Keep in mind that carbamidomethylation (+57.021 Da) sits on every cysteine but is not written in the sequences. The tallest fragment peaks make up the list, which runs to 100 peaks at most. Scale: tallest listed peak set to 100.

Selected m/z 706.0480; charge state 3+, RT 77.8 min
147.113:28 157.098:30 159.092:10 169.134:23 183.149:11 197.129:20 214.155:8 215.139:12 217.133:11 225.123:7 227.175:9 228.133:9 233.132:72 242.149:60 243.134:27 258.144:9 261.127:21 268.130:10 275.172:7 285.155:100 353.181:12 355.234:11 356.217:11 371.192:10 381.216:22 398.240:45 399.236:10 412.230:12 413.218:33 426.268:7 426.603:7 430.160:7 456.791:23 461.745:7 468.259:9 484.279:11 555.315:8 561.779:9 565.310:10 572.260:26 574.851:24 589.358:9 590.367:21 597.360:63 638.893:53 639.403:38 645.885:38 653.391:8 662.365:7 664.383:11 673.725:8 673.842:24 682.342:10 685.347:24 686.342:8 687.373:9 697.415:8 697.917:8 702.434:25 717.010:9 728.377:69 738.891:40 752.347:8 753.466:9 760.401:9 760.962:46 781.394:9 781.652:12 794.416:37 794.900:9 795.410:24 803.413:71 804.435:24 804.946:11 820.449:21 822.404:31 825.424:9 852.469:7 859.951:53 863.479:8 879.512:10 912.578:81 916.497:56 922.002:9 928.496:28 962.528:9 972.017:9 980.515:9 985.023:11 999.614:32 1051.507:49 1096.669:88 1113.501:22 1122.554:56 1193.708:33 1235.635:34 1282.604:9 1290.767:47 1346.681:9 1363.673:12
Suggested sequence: [Carbamyl]-IQLLELQLATQHICHQK
Confidence in the match: very high
PTMs: carbamylation on the N-terminus
Formula: C92H154N28O27S
Calculated mass: 2115.1259 Da
Error: -1.8 ppm
Intensity explained: 39%
Bond coverage: 15 of 16
Order not fixed by the main ion series: T10-Q11
Fragment assignments:
y1	147.11
b1	157.10
y2-NH3	258.14
b2-NH3	268.13
y2	275.17
b2	285.16
internal ELQ-H2O	353.18
internal QLL	355.23
internal LLE	356.22
internal ELQ	371.19
b3-NH3	381.22
b3	398.24
y3	412.23
internal LQLA	426.27
internal QLLE	484.28
y9++	561.78
y4	572.26
y11-NH3++	673.84
y11++	682.34
y5	685.35
y12++	738.89
y13-H2O++	794.42
y13-NH3++	794.90
y13++	803.41
y6	822.40
y14++	859.95
y15++	916.50
y16-NH3++	972.02
y16++	980.52
y8	1051.51
y9	1122.55
y10	1235.64
y11-NH3	1346.68
y11	1363.67

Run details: Biological source: Homo sapiens. Sample details: strain: U2OS; treatment: hydroxyurea; time: 24 h; extract: His10-SUMO-2 conjugate purification (denaturing). Peptides were produced with trypsin as the protease. Acquired with HCD fragmentation.